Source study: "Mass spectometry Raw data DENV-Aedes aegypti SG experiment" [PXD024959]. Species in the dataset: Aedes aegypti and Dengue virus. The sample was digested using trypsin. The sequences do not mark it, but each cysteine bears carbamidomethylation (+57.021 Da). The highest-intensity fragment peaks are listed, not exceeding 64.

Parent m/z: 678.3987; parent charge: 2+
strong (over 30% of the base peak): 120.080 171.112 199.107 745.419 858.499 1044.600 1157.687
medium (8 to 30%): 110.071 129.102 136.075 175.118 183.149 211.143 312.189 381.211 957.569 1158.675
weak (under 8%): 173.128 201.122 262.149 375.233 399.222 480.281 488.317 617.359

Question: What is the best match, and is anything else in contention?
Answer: TPISVLQELLSR - 99%

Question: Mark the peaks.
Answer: 175.118 [y1]; 262.149 [y2]; 375.233 [y3]; 488.317 [y4]; 617.359 [y5]; 745.419 [y6]; 858.499 [y7]; 957.569 [y8]; 1044.600 [y9]; 1157.687 [y10]; 199.107 [b2]; 312.189 [b3]; 399.222 [b4]; 381.211 [b4-H2O]; 480.281 [b5-H2O]; 171.112 [a2]; 173.128 [int. IS-CO]; 183.149 [int. PI-CO]; 201.122 [int. IS]; 211.143 [int. PI]

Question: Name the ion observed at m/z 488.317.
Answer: That peak, m/z 488.317, is y4: the last 4 residues (LLSR), charge 1+.

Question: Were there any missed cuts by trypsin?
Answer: No missed sites.